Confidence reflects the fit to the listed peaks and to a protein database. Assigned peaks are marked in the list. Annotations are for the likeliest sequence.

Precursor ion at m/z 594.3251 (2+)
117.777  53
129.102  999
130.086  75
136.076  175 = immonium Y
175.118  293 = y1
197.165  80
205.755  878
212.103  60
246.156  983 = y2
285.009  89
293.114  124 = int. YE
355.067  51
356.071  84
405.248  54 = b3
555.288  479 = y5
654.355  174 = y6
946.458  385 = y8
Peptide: KIYEVPPDAR, 99%
Formula: C54H86N14O16
Mass error: +0.9 ppm
Intensity explained: 53%
Cleavages seen: 6 of 9
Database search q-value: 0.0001
Protein match: tRNA(Ile2) 2-agmatinylcytidine synthetase TiaS (tiaS, A0A5C0XU96)
Position in protein: 395-404
Taxon: Pyrococcus furiosus
Neutral mass: 1186.636 Da
Stretches of unproven order: K1-I2, P6-D8

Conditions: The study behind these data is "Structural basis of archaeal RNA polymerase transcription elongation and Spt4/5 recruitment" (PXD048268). Species sampled: Pyrococcus furiosus. His-tag pulldown on MagneHis beads from lysed cells, acetone precipitation, SDS-PAGE with 23 gel slices, in-gel trypsin digestion, C18 nanoLC, Q Exactive HF DDA Top30; Mascot-merged results per lane. Sample details: material: His-tag affinity eluate from cell lysate; genotype: His-tagged rpoD (RNA polymerase subunit D); treatment: pulldown bait: His-tagged RNA polymerase; time: 12 hours growth; medium: half-strength SME with yeast extract, peptone, pyruvate; setting: 95 °C, anaerobic. enzyme=trypsin. MS instrument: Q Exactive HF.